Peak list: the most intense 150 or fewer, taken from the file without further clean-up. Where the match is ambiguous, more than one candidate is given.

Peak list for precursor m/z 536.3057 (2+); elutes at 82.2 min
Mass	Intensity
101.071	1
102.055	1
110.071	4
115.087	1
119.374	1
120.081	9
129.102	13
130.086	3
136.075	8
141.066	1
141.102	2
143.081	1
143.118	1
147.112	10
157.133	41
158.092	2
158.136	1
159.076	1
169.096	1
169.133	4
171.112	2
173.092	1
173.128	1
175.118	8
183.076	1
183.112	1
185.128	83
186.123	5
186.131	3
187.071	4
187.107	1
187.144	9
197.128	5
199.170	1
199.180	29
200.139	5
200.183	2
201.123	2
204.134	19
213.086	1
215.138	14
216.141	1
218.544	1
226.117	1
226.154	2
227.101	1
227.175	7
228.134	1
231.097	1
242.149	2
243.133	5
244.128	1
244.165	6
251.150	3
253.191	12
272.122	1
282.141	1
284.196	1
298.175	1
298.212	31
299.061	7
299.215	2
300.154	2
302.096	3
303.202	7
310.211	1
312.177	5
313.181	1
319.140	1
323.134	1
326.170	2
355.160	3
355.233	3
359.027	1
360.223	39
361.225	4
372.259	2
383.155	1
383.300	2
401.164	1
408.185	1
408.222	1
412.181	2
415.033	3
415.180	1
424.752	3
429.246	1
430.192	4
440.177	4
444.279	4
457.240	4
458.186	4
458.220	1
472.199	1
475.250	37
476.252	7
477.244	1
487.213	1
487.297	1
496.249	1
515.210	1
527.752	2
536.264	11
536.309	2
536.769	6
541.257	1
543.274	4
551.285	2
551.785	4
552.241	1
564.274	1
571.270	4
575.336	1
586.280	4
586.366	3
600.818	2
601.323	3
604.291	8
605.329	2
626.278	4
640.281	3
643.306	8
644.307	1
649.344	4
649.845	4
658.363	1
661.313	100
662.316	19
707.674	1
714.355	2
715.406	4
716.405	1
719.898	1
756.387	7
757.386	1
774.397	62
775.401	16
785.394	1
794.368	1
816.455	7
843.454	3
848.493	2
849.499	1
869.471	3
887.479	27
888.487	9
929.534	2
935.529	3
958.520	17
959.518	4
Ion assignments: 102.055 [immonium E], 129.102 [y1-H2O], 130.086 [y1-NH3], 143.118 [int. IG-CO], 147.112 [y1], 157.133 [a2], 158.136 [a2 iso1], 159.076 [int. GE-CO], 171.112 [int. IG], 185.128 [b2], 186.123 [y2-H2O], 186.131 [b2 iso1], 187.071 [int. GE], 187.107 [y2-NH3], 199.180 [int. II-CO], 200.183 [int. II-CO iso1], 204.134 [y2], 227.175 [int. II], 272.122 [int. N[+0.9840]GV], 282.141 [int. IGE-H2O], 284.196 [int. IIG], 298.212 [b3], 299.215 [b3 iso1], 300.154 [int. IGE], 302.096 [int. GEN[+0.9840]], 303.202 [y3], 355.233 [int. AIIG], 360.223 [y4], 361.225 [y4 iso1], 401.164 [int. EN[+0.9840]GV], 415.180 [int. IGEN[+0.9840]], 458.220 [y5-NH3], 475.250 [y5], 476.252 [y5 iso1], 586.280 [y6-H2O], 604.291 [y6], 643.306 [y7-H2O], 644.307 [y7-H2O iso1], 661.313 [y7], 662.316 [y7 iso1], 756.387 [y8-H2O], 757.386 [y8-H2O iso1], 774.397 [y8], 775.401 [y8 iso1], 869.471 [y9-H2O], 887.479 [y9], 888.487 [y9 iso1], 958.520 [y10], 959.518 [y10 iso1]
Candidates, best first:
1. IAIIGEN[+0.9840]GVGK | confident, 99%
PTMs: deamidation on N7 | Share of listed intensity explained: 70% | Cleavages seen: 10 of 10 | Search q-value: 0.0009 | Order taken from the database: none

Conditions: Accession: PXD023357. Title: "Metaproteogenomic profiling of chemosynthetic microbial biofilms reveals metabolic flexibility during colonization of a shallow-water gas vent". Experimental condition: organism: microbial mat metagenome (Epsilon- and Gammaproteobacteria); material: filamentous microbial biofilm; setting: shallow-water marine gas vent, about 3 m depth; extract: total protein, Laemmli buffer and urea, in-gel trypsin digest; method: label-free nanoLC-MS/MS, C18, Q Exactive HF, data-dependent acquisition. enzyme=trypsin.